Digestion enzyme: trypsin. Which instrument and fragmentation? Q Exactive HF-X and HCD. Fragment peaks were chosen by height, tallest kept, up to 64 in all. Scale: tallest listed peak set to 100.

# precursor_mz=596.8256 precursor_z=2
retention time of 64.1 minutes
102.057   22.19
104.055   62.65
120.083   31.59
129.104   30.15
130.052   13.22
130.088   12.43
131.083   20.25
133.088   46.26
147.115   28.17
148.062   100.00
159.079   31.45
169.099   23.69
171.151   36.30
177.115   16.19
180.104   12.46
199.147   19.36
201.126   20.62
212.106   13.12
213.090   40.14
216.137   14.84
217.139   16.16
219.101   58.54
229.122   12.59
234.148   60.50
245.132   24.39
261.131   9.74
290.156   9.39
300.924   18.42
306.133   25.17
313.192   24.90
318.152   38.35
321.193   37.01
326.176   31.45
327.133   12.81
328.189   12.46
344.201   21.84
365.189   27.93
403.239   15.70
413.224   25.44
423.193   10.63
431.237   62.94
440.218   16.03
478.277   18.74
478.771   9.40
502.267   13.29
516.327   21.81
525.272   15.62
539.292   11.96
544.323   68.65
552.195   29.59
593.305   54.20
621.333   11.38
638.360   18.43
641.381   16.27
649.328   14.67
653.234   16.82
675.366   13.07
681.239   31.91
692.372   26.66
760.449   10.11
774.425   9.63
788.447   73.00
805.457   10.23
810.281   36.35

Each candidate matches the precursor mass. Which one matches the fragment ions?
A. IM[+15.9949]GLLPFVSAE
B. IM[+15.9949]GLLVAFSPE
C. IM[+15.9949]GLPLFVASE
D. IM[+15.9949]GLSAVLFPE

IM[+15.9949]GLLPFVSAE, option A.

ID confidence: 0.99
Peak annotations: y1 (148.062), y2 (219.101), y3 (306.133), y6 (649.328), b2 (261.131), b3 (318.152), b4 (431.237), b5 (544.323), b6 (641.381), b7 (788.447), y1-H2O (130.052), b4-H2O (413.224), a3 (290.156), a4 (403.239), a5 (516.327), a7 (760.449), internal PFV (344.201), imm(E) (102.057), imm(M) (104.055), imm(F) (120.083)